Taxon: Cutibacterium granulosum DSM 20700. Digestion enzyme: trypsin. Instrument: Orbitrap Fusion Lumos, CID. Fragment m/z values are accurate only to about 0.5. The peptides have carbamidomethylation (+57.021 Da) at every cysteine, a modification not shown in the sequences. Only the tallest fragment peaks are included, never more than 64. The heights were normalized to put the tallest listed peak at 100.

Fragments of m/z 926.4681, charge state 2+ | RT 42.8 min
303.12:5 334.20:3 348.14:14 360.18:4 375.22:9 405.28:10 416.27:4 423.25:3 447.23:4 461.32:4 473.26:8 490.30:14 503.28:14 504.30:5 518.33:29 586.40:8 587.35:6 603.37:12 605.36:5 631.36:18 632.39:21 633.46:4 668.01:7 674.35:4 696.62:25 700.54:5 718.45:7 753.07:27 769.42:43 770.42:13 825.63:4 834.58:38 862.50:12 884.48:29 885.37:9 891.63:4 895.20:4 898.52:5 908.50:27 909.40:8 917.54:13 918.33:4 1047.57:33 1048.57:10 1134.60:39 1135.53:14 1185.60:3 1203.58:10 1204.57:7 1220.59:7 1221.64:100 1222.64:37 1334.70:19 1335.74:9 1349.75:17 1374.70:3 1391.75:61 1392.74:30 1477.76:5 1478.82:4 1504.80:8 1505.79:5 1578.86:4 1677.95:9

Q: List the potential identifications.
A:
  ALYIGISSYDHEQTVR: 99%

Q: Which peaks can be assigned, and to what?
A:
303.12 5 ?
334.20 3 ?
348.14 14 b3
360.18 4 ?
375.22 9 y3
405.28 10 ?
416.27 4 ?
423.25 3 ?
447.23 4 ?
461.32 4 b4
473.26 8 ?
490.30 14 a5
503.28 14 y4
504.30 5 y4+i
518.33 29 b5
586.40 8 ?
587.35 6 ?
603.37 12 a6
605.36 5 ?
631.36 18 b6
632.39 21 y5
633.46 4 y5+i
668.01 7 y11(2+)
674.35 4 ?
696.62 25 y12(2+)
700.54 5 b7-H2O
718.45 7 b7
753.07 27 y13(2+)
769.42 43 y6
770.42 13 y6+i
825.63 4 y14-H2O(2+)
834.58 38 y14(2+)
862.50 12 ?
884.48 29 y7
885.37 9 y7+i
891.63 4 ?
895.20 4 ?
898.52 5 ?
908.50 27 ?
909.40 8 ?
917.54 13 prec-H2O(2+)
918.33 4 ?
1047.57 33 y8
1048.57 10 y8+i
1134.60 39 y9
1135.53 14 y9+i
1185.60 3 ?
1203.58 10 y10-H2O
1204.57 7 ?
1220.59 7 b11
1221.64 100 y10
1222.64 37 y10+i
1334.70 19 y11
1335.74 9 y11+i
1349.75 17 b12
1374.70 3 y12-NH3
1391.75 61 y12
1392.74 30 y12+i
1477.76 5 b13
1478.82 4 b13+i
1504.80 8 y13
1505.79 5 y13+i
1578.86 4 b14
1677.95 9 b15